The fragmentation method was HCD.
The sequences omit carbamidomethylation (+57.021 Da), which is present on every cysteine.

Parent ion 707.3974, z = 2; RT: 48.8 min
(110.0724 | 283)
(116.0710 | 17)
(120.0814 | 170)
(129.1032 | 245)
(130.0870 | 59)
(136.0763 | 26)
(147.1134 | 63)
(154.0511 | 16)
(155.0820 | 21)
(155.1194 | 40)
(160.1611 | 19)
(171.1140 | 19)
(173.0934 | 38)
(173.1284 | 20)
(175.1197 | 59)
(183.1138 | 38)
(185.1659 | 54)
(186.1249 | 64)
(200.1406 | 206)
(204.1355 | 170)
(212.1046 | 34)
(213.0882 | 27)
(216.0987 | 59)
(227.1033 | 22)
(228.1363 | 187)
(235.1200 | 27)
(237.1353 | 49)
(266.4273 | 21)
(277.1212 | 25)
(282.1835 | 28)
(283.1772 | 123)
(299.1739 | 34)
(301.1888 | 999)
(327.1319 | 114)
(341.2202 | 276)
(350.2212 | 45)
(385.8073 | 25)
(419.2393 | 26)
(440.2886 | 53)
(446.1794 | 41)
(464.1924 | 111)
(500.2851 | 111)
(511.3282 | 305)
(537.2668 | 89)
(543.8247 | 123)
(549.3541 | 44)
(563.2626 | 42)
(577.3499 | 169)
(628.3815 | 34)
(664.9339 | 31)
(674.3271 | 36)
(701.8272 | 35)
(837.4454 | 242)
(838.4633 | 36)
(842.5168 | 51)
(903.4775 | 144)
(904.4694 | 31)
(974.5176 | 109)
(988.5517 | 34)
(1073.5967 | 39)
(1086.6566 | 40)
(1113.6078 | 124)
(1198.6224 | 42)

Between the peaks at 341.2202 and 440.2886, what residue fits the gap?
Gap: 99.0684 | Match: valine (V) | Residue mass: 99.0684

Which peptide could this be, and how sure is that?
NIIVHPNDPLPGK
Confidence: 0.99
Other contenders: nothing close

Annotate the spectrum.
147.1134 = y1, 204.1355 = y2, 301.1888 = y3, 511.3282 = y5, 837.4454 = y8, 974.5176 = y9, 228.1363 = b2, 341.2202 = b3, 440.2886 = b4, 577.3499 = b5, 903.4775 = b8, 1113.6078 = b10, 129.1032 = y1-H2O, 130.0870 = y1-NH3, 186.1249 = y2-H2O, 283.1772 = y3-H2O, 200.1406 = a2, 549.3541 = a5, 155.0820 = PG internal, 212.1046 = PN internal, 213.0882 = DP internal, 235.1200 = HP internal, 237.1353 = VH internal, 327.1319 = PND internal, 350.2212 = IVH internal, 464.1924 = HPND internal, 537.2668 = PNDPL internal, 110.0724 = H immonium

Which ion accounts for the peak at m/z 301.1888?
For m/z 301.1888, the assignment is y3: the last 3 residues (PGK), charge 1+.

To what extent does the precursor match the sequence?
Against the calculated m/z of 707.3961, the error is +1.9 ppm.